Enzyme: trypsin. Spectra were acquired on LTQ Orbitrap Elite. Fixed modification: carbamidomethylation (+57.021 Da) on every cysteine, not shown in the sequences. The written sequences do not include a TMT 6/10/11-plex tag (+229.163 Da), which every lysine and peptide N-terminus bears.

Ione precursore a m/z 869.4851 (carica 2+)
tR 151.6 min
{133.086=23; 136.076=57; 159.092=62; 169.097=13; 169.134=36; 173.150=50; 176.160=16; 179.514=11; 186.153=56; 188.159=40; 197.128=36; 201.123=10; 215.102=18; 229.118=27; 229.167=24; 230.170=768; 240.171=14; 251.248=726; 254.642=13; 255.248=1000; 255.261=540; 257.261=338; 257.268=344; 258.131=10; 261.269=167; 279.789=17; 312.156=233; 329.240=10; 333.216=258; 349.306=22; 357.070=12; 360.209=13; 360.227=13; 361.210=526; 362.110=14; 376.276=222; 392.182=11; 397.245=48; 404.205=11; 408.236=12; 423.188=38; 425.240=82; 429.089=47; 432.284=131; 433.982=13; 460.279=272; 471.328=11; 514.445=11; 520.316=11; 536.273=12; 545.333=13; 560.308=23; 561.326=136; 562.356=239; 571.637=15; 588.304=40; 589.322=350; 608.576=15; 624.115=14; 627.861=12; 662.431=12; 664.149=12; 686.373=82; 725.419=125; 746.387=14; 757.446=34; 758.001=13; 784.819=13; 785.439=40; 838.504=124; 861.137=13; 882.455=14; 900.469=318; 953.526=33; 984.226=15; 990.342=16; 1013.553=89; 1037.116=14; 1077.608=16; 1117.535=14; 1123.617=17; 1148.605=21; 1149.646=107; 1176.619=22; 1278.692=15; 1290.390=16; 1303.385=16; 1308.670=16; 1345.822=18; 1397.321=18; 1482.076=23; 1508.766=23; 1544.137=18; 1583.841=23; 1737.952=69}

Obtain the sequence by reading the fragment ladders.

The precursor has m/z 869.4851 and charge 2+, which gives a neutral mass of 1736.956 Da.

y ions read from the C-terminal end; the starting point is water plus a proton (19.018):
y1 376.276: +357.258 = K(+229.16)
y2 562.356: +186.080 = W
y3 725.419: +163.063 = Y
y4 838.504: +113.085 = L/I
y5 953.526: +115.022 = D
y7 1149.646: +196.120 = a gap (could be P + V, in either order)
y8 1278.692: +129.046 = E
MH+ exceeds the last y ion by 459.27, corresponding to a gap (could be E + T, or M + V, after taking off the terminal +229.16, in either order)

Start at 1.007 (a proton) and follow the b series from the N-terminus:
b1 361.210: +360.203 = M with the terminal +229.16
b2 460.279: +99.069 = V
b3 589.322: +129.043 = E
b4 686.373: +97.051 = P
b5 785.439: +99.066 = V
b6 900.469: +115.030 = D
b7 1013.553: +113.084 = L/I
b8 1176.619: +163.066 = Y
Subtracting water and the last b ion from MH+: 543.33 = a gap (could be K(+229.16) + W, in either order)

So the match is MVEPVDLYWK, and its mass works out to 1736.958 Da. The ladders do not distinguish L from I.

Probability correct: 99%
Fragment annotation:
136.08,Imm-Y
159.09,Imm-W
230.17,tag ion
312.16,internal PVD
333.22,a(1)
361.21,b(1)
376.28,y(1)
392.18,internal DLY
425.24,internal VEPV
432.28,a(2)
460.28,b(2)
545.33,y(2)-NH3
561.33,a(3)
562.36,y(2)
588.30,internal PVDLY
589.32,b(3)
686.37,b(4)
725.42,y(3)
757.45,a(5)
785.44,b(5)
838.50,y(4)
882.46,b(6)-H2O
900.47,b(6)
953.53,y(5)
1013.55,b(7)
1149.65,y(7)
1176.62,b(8)
1278.69,y(8)
1737.95,p